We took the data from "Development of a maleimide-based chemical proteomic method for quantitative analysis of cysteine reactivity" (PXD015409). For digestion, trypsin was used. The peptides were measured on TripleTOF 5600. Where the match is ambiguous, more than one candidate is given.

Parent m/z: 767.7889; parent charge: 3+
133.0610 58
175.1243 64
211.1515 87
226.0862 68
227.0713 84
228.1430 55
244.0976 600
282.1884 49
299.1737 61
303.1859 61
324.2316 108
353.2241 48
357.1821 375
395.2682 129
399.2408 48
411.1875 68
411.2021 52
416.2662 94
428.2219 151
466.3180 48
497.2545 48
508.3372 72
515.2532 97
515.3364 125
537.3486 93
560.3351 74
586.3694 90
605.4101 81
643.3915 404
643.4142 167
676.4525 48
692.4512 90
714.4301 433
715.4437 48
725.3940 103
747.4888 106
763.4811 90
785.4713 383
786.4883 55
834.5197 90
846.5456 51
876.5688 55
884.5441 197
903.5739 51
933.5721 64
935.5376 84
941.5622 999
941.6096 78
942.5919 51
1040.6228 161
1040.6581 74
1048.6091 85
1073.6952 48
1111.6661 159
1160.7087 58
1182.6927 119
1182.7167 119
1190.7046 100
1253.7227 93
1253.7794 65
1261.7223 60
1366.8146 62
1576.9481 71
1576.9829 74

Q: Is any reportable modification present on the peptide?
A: No.

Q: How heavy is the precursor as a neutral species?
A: (m/z − 1.00728) × 3 = 2300.345 Da.

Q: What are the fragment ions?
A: y2 = 303.1859; y3 = 416.2662; y4 = 515.3364; y5 = 586.3694; y6 = 643.3915; y7 = 714.4301; y8 = 785.4713; y9 = 884.5441; y10 = 941.5622; y11 = 1040.6228; y12 = 1111.6661; y13 = 1182.6927; y14 = 1253.7227; y15 = 1366.8146; y17 = 1576.9481; b2 = 244.0976; b3 = 357.1821; b4 = 428.2219; b5 = 515.2532; b7 = 725.3940; b9 = 935.5376; b10 = 1048.6091; b12 = 1190.7046; b13 = 1261.7223; y3-17 = 399.2408; b2-18 = 226.0862; b2-17 = 227.0713; b4-17 = 411.1875; int AAVG = 299.1737; int LPL = 324.2316; int PLLA = 395.2682; int PLPLLA = 605.4101

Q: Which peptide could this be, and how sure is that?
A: DQLASPLPLLAAAVGVAAGAVLQR (0.99)